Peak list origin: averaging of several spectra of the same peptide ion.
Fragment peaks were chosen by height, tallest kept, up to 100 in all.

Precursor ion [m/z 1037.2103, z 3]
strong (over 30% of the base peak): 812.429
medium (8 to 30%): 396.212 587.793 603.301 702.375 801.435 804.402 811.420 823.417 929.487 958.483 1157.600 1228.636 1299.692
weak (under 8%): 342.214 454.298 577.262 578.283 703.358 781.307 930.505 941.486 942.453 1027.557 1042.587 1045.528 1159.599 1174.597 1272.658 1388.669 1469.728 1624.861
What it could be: {"IVQLGGNEFSQVDVPGGLAADLQVVDLGGNK": "90%"}
Modified residues: none
Chemical formula: C136H221N37O46
Bond coverage: 14 of 30
Stretches of unproven order: I1-L4, G5-E8, Q11-V12, D13-V14, P15-L18, D26-K31
Fragment ions: 454.30 b4, 603.30 y6, 702.38 y7, 801.44 y8, 811.42 b8, 812.43 y17(2+), 929.49 y9, 930.51 a9, 958.48 b9, 1042.59 y10, 1045.53 b10, 1157.60 y11, 1228.64 y12, 1272.66 b12, 1299.69 y13, 1469.73 b14-NH3

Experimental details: This one is from Zea mays. Peptides were fragmented with CID.